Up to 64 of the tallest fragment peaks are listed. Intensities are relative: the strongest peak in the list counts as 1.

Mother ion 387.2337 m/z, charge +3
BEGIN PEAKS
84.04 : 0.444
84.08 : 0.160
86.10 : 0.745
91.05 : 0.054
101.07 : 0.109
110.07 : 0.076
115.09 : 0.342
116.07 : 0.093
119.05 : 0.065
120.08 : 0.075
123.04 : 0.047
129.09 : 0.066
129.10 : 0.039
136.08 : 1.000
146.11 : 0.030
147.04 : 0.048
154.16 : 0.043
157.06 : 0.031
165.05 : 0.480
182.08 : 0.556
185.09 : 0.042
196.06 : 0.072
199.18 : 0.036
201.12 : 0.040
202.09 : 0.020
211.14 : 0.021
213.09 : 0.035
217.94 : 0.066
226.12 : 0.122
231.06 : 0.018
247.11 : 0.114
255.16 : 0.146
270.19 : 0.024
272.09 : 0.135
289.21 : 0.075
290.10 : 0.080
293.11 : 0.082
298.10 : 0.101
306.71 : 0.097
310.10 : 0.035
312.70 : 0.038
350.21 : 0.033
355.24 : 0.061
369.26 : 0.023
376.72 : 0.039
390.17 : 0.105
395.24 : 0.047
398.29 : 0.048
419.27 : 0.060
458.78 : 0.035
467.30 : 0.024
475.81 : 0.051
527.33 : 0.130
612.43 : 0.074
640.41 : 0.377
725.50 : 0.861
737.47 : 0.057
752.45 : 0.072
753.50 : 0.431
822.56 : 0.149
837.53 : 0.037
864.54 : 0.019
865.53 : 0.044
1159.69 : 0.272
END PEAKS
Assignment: RIKEILPQY, probability 99%
Modifications: none; Molecular formula: C54H90N14O14; Theoretical neutral mass: 1158.6761 Da; Error: +2.7 ppm; Intensity explained: 60%; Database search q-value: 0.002; Neutral mass: 1158.679 Da
Annotated peaks:
ion	m/z
y1	182.08
b2	270.19
b3	398.29
b4	527.33
b5	640.41
b6	753.50
y2-NH3	293.11
y3-NH3	390.17
a6	725.50
p	1159.69
immonium E-H2O	84.04
immonium K-NH3	84.08
immonium L/I	86.10
immonium Q	101.07
immonium Y	136.08

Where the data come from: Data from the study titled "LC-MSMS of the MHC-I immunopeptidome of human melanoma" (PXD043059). The sample material stems from Homo sapiens. Experimental condition: extract: MHC class I immunoprecipitated peptides. The samples were not digested with a protease. Source instrument: orbitrap.